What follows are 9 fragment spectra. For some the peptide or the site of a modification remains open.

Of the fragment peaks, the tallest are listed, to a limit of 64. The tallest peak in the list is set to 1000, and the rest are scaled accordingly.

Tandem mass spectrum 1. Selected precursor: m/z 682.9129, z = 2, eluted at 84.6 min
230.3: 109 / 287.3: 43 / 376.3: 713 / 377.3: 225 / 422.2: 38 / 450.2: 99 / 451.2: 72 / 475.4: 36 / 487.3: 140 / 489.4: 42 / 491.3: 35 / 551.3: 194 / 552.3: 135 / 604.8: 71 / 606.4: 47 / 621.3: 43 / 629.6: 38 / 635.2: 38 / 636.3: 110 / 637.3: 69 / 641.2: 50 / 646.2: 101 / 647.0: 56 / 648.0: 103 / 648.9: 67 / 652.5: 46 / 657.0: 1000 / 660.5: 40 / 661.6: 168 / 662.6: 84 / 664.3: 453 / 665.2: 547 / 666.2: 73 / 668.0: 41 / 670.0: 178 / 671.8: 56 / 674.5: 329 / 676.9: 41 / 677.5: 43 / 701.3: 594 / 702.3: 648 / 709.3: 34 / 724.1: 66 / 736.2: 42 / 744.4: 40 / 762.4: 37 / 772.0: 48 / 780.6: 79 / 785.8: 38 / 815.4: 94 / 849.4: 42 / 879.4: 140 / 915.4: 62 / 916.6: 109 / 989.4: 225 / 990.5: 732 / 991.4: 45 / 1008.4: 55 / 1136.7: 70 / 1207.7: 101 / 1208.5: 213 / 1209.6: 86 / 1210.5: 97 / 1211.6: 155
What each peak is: {"376.3": "y1 +K(+229.16)", "491.3": "y2 +D", "701.3": "y4 +PI", "450.2": "b2 +(+229.16)-GY", "551.3": "b3 +T", "664.3": "b4 +I", "989.4": "b7 +PID", "422.2": "a2", "377.3": "y1 isotope"}
Assignment: (+229.16)-GYTIPIDK(+229.16)
ID confidence: uncertain
Not ruled out: (+229.16)-GYTIPLDK(+229.16), uncertain
Measured neutral mass: 1363.811 Da

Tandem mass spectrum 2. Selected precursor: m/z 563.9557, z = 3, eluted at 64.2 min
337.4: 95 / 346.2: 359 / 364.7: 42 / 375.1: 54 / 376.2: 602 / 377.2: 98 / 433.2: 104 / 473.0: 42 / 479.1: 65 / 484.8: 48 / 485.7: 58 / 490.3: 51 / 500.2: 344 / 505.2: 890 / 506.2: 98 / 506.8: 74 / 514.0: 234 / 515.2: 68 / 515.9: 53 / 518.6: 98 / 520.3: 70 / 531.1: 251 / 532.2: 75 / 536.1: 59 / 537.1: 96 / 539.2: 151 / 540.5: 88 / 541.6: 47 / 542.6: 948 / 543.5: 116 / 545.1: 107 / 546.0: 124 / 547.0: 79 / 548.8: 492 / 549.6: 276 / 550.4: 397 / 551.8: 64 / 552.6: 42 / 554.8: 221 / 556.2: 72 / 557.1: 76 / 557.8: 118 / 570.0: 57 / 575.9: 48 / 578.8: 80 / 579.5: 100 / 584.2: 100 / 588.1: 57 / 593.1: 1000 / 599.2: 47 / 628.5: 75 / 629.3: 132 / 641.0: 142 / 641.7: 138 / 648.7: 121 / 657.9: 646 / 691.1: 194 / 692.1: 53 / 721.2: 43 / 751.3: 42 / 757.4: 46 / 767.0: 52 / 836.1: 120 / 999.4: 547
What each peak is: {"376.2": "y1 +K(+229.16)", "505.2": "y2 +E", "691.1": "y3 +W", "346.2": "y3(2+)", "721.2": "b5", "999.4": "b7 +DY", "500.2": "b7(2+)", "657.9": "b9(2+) +WE", "648.7": "b9-18(2+)", "593.1": "b8(2+) or y8(2+)", "557.8": "precursor-18(3+)", "377.2": "y1 isotope", "692.1": "y3 isotope"}
Assignment: (+229.16)-EFGSADYWEK(+229.16)
ID confidence: secure
PTMs: a TMT 6/10/11-plex tag on the N-terminus and a TMT 6/10/11-plex tag on K10
Mass error: +0.1 ppm
Source protein: eEF1A lysine and N-terminal methyltransferase (Mettl13, Q91YR5)
Measured neutral mass: 1688.845 Da

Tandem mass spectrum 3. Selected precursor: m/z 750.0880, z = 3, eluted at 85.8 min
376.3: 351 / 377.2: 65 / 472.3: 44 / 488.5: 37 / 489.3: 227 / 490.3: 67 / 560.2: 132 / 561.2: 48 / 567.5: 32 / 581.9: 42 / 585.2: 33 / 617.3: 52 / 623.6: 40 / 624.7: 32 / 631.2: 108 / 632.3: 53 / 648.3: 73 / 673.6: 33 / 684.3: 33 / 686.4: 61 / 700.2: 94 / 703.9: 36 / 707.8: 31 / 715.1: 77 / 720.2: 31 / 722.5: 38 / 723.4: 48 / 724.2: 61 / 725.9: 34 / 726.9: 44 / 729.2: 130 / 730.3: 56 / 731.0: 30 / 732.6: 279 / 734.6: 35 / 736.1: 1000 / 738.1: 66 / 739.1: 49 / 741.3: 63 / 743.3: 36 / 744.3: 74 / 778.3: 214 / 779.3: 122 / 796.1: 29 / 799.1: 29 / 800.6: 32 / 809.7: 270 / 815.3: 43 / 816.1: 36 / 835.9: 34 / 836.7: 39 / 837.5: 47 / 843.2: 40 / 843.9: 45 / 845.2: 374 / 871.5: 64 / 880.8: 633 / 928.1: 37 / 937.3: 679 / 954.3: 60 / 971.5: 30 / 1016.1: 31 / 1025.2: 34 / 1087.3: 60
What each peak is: {"376.3": "y1 +K(+229.16)", "489.3": "y2 +I", "560.2": "y3 +A", "631.2": "y4 +A", "778.3": "y5 +F", "617.3": "b3 +(+229.16)-NC(+57.02)I", "971.5": "b6 +IIQ", "736.1": "b11(2+)", "809.7": "b12(2+) +F", "845.2": "b13(2+) +A", "880.8": "b14(2+) +A", "937.3": "b15(2+) +I", "377.2": "y1 isotope", "490.3": "y2 isotope", "561.2": "y3 isotope", "632.3": "y4 isotope", "779.3": "y5 isotope"}
Assignment: (+229.16)-NC(+57.02)IIIQNGDNVFAAIK(+229.16)
ID confidence: secure
PTMs: a TMT 6/10/11-plex tag on the N-terminus, carbamidomethylation on C2 and a TMT 6/10/11-plex tag on K16
Mass error: -1.3 ppm
Source protein: Histone PARylation factor 1 (Hpf1, Q8CFE2)
Measured neutral mass: 2247.242 Da

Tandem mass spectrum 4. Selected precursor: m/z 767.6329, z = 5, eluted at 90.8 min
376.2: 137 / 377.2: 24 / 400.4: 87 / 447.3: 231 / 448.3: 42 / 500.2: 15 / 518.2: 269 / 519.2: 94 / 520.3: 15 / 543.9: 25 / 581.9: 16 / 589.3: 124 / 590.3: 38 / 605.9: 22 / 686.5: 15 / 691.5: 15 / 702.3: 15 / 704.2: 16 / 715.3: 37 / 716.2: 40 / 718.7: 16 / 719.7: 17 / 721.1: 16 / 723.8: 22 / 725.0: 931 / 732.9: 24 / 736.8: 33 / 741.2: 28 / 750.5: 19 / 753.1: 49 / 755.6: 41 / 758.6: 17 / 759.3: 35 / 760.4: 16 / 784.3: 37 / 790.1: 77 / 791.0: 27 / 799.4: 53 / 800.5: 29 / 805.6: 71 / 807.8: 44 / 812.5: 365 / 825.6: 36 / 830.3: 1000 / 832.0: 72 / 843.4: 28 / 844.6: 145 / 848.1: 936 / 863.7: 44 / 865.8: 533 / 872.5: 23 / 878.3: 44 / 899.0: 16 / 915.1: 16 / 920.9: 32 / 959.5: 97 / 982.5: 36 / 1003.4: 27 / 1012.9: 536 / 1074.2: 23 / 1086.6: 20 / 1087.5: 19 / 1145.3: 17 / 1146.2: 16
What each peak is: {"376.2": "y1 +K(+229.16)", "447.3": "y2 +A", "518.2": "y3 +A", "589.3": "y4 +A", "799.4": "y6 +PL", "400.4": "y6(2+)", "959.5": "y7 +C(+57.02)", "832.0": "y13(2+)", "725.0": "b14(3+)", "844.6": "b17(3+) +PVY", "1012.9": "b21(3+)", "377.2": "y1 isotope", "448.3": "y2 isotope", "519.2": "y3 isotope", "590.3": "y4 isotope", "800.5": "y6 isotope"}
Assignment: (+229.16)-K(+229.16)AEEIVNGMIEAAK(+229.16)PVYTQDC(+57.02)PLAAAK(+229.16)
ID confidence: secure
PTMs: a TMT 6/10/11-plex tag on the N-terminus, a TMT 6/10/11-plex tag on K1, a TMT 6/10/11-plex tag on K14, carbamidomethylation on C21 and a TMT 6/10/11-plex tag on K27
Mass error: +1.0 ppm
Source protein: Alanine--tRNA ligase, cytoplasmic (Aars1, Q8BGQ7)
Measured neutral mass: 3833.128 Da

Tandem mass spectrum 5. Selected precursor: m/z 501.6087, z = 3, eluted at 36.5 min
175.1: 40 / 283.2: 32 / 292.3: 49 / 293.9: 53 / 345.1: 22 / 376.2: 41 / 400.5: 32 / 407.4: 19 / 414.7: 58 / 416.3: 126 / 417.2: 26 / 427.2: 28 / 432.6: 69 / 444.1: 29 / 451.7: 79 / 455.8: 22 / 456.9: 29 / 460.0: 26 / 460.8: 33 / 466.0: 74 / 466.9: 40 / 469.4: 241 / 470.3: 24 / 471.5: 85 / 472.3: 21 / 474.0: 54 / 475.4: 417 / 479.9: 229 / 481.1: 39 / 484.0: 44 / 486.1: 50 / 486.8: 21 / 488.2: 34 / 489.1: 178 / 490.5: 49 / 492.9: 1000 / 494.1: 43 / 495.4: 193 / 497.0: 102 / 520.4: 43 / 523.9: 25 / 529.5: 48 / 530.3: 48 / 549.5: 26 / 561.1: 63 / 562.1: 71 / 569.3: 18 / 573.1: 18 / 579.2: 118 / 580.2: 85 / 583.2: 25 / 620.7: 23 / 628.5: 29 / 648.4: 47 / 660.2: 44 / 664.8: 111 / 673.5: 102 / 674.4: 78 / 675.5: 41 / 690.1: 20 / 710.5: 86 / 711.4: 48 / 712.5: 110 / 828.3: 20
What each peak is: {"175.1": "y1 +R", "293.9": "y5(2+)", "345.1": "b1 +(+229.16)-D", "664.8": "b10(2+)"}
Assignment: (+229.16)-DSEVQEAALRR
ID confidence: probable
PTMs: a TMT 6/10/11-plex tag on the N-terminus
Mass error: -0.6 ppm
Source protein: TATA element modulatory factor (Tmf1, B9EKI3)
Measured neutral mass: 1501.804 Da

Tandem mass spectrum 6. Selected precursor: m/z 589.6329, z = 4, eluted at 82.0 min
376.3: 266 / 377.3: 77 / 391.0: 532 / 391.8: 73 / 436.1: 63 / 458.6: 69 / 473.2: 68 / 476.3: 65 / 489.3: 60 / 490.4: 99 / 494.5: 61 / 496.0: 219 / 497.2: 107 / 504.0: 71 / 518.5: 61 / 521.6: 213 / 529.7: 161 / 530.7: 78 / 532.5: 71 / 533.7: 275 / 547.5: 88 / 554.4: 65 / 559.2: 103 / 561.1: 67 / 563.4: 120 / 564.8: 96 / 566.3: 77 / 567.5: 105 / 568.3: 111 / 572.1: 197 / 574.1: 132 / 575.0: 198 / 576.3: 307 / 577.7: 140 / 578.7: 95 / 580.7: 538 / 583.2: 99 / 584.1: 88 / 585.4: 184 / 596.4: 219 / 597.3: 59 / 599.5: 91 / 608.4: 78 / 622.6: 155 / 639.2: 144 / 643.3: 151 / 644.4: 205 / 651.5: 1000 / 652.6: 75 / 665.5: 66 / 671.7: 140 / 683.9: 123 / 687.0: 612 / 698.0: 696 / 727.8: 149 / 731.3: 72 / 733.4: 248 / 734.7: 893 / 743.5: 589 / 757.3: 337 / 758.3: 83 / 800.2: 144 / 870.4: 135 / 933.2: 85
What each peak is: {"532.5": "y2 +K(+229.16)R", "643.3": "y7(2+)", "687.0": "y8(2+) +S", "743.5": "y9(2+) +L", "800.2": "y10(2+) +I", "490.4": "b2 +(+229.16)-IF", "644.4": "b4 +PG", "757.3": "b5 +L", "870.4": "b6 +I", "758.3": "b5 isotope"}
Assignment: (+229.16)-IFPGLILSDIK(+229.16)PAK(+229.16)R
ID confidence: secure
PTMs: a TMT 6/10/11-plex tag on the N-terminus, a TMT 6/10/11-plex tag on K11 and a TMT 6/10/11-plex tag on K14
Mass error: +0.1 ppm
Source protein: Adenylate cyclase type 1 (Adcy1, O88444)
Measured neutral mass: 2354.502 Da

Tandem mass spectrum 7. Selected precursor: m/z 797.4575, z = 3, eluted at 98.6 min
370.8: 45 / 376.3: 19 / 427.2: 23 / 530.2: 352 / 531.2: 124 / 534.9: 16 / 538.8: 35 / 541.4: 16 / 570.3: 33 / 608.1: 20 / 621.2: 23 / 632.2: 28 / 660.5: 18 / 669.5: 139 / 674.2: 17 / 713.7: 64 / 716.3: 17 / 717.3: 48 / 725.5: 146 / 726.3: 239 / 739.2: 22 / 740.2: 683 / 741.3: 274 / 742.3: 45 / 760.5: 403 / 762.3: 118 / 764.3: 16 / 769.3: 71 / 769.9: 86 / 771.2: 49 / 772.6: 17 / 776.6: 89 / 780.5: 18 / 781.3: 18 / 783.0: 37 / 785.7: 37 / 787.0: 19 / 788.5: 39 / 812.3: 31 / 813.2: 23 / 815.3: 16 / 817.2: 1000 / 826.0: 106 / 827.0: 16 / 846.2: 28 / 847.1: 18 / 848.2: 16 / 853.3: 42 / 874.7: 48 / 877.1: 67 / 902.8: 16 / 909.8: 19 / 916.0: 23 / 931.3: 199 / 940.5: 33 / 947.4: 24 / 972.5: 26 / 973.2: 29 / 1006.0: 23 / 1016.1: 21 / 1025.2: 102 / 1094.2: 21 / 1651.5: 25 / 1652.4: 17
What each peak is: {"530.2": "y3 +PGK(+229.16)", "740.2": "y5 +PI", "370.8": "y5(2+)", "853.3": "y6 +L", "427.2": "y6(2+)", "940.5": "y7 +S", "717.3": "b5", "846.2": "b6 +E", "947.4": "b7 +T", "669.5": "b10(2+) +FQD", "726.3": "b11(2+) +L", "769.3": "b12(2+) +S", "826.0": "b13(2+) +L", "931.3": "b15(2+) +PI", "760.5": "b12-18(2+)", "817.2": "b13-18(2+)", "531.2": "y3 isotope", "741.3": "y5 isotope", "847.1": "b6 isotope"}
Assignment: (+229.16)-VSTTVETFQDLSLPIPGK(+229.16)
ID confidence: secure
PTMs: a TMT 6/10/11-plex tag on the N-terminus and a TMT 6/10/11-plex tag on K18
Mass error: -0.1 ppm
Source protein: Ubiquitin carboxyl-terminal hydrolase 20 (Usp20, Q8C6M1)
Measured neutral mass: 2389.351 Da

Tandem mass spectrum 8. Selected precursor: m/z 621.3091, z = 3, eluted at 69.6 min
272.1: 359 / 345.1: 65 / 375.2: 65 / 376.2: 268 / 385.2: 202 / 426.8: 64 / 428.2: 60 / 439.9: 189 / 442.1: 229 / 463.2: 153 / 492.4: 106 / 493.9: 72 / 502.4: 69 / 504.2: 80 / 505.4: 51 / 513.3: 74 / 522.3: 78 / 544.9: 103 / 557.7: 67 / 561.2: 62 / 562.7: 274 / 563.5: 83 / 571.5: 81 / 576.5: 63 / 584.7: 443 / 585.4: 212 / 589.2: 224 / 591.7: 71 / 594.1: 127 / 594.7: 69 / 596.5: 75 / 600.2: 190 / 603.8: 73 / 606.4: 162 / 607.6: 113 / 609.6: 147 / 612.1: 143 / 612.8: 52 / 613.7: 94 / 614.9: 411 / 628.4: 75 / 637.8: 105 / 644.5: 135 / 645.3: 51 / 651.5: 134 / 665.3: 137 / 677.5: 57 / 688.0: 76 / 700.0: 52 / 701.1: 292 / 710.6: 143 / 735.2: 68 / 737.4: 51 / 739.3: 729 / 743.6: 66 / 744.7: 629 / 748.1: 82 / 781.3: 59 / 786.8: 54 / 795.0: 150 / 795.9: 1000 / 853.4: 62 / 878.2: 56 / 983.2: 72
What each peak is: {"272.1": "y2 +PR", "385.2": "y3 +L", "589.2": "y5 +FG", "375.2": "y6(2+) +C(+57.02)", "612.8": "y10(2+)", "345.1": "b1 +(+229.16)-D", "737.4": "b5", "637.8": "b9(2+)", "739.3": "b11(2+) +FG", "795.9": "b12(2+) +L", "786.8": "b12-18(2+)", "442.1": "y4 or b2", "710.6": "y12(2+) or b10(2+)"}
Assignment: (+229.16)-DPPVVDC(+57.02)TC(+57.02)FGLPR
ID confidence: secure
PTMs: a TMT 6/10/11-plex tag on the N-terminus, carbamidomethylation on C7 and carbamidomethylation on C9
Mass error: -0.6 ppm
Source protein: Vesicular glutamate transporter 1 (Slc17a7, Q3TXX4)
Measured neutral mass: 1860.905 Da

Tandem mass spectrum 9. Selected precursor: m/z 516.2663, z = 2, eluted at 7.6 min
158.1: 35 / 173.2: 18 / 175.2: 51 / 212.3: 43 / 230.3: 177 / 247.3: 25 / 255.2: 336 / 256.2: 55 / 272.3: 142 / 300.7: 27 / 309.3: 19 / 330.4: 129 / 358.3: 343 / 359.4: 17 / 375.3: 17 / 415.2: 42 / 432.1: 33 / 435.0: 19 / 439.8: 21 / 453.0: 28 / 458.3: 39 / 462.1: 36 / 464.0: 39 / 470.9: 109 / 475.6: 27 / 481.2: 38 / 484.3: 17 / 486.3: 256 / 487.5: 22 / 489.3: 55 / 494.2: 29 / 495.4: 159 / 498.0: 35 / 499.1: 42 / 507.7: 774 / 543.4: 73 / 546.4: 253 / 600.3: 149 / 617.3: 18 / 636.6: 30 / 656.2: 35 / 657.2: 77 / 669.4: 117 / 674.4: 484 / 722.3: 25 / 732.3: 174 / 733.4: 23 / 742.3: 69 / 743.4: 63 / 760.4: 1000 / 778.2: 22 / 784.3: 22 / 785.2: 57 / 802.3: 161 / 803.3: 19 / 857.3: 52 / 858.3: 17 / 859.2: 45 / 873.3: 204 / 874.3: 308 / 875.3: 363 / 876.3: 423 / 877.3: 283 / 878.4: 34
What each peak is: {"175.2": "y1 +R", "272.3": "y2 +P", "432.1": "y3 +C(+57.02)", "489.3": "y4 +G", "546.4": "y5 +G", "674.4": "y6 +Q", "358.3": "b1 +(+229.16)-Q", "486.3": "b2 +Q", "543.4": "b3 +G", "760.4": "b5 +GC(+57.02)", "158.1": "y1-17", "255.2": "y2-17", "415.2": "y3-17", "330.4": "a1", "458.3": "a2", "507.7": "precursor-18(2+)", "359.4": "b1 isotope"}
Assignment: (+229.16)-QQGGC(+57.02)PR
ID confidence: secure
PTMs: a TMT 6/10/11-plex tag on the N-terminus and carbamidomethylation on C5
Mass error: -0.1 ppm
Source protein: Roquin-2 (Rc3h2, P0C090)
Measured neutral mass: 1030.518 Da

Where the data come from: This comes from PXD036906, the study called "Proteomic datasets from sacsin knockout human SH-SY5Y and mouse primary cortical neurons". Sampled organism(s): Mus musculus. The protease used was trypsin. Precursor fragmentation: CID. Low-resolution MS/MS; allow 0.5 m/z on fragment masses.